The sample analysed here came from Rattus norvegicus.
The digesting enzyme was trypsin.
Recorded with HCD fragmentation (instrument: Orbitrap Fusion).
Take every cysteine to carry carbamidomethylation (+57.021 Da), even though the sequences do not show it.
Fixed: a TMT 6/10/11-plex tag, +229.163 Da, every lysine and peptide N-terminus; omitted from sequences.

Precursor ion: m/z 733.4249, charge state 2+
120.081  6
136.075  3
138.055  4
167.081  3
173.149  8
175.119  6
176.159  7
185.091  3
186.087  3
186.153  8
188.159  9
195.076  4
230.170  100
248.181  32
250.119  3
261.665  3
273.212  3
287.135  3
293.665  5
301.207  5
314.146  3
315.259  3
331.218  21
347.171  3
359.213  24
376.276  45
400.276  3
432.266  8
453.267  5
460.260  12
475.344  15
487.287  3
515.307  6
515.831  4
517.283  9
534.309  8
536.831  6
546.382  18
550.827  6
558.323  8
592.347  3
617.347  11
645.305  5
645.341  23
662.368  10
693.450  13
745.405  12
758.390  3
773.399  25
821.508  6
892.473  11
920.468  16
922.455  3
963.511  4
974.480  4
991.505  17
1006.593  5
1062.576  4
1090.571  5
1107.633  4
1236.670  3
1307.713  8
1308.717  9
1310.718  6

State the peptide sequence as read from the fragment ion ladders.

Taking the precursor at m/z 733.4249 with its charge of 2+, we get a neutral mass of 1464.835 Da.

y series, read from the C-terminus, beginning at water plus a proton (19.018):
y1 376.276: +357.258 = K(+229.16)
y2 475.344: +99.068 = V
y3 546.382: +71.038 = A
y4 693.450: +147.068 = F
y5 821.508: +128.058 = Q
y7 1006.593: +185.085 = a gap (could be A + N, or G + Q, in either order)
y8 1107.633: +101.040 = T
From the final y ion to the whole peptide (MH+): 358.21 = E with the terminal +229.16

We read the b series from the N-terminus, starting from a proton (1.007):
b1 359.213: +358.206 = E with the terminal +229.16
b2 460.260: +101.047 = T
b3 517.283: +57.023 = G
b4 645.341: +128.058 = Q
b5 773.399: +128.058 = Q
b6 920.468: +147.069 = F
b7 991.505: +71.037 = A
b8 1090.571: +99.066 = V
From the last b ion to the whole peptide (MH+, less water): 357.26 = K(+229.16)

Peptide matched to the spectrum: ETGQQFAVK, computed mass 1464.834 Da.

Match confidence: confident, 99%
Marked peaks: [(376.276, "y(1)"), (475.344, "y(2)"), (546.382, "y(3)"), (693.450, "y(4)"), (821.508, "y(5)"), (1006.593, "y(7)"), (1107.633, "y(8)"), (359.213, "b(1)"), (460.260, "b(2)"), (517.283, "b(3)"), (645.341, "b(4)"), (773.399, "b(5)"), (920.468, "b(6)"), (991.505, "b(7)"), (1090.571, "b(8)"), (974.480, "b(7)-NH3"), (331.218, "a(1)"), (432.266, "a(2)"), (617.347, "a(4)"), (745.405, "a(5)"), (892.473, "a(6)"), (963.511, "a(7)"), (1062.576, "a(8)"), (186.087, "int(GQ)"), (287.135, "int(TGQ)"), (314.146, "int(GQQ)"), (347.171, "int(QFA)"), (120.081, "immonium F"), (230.170, "intact tag")]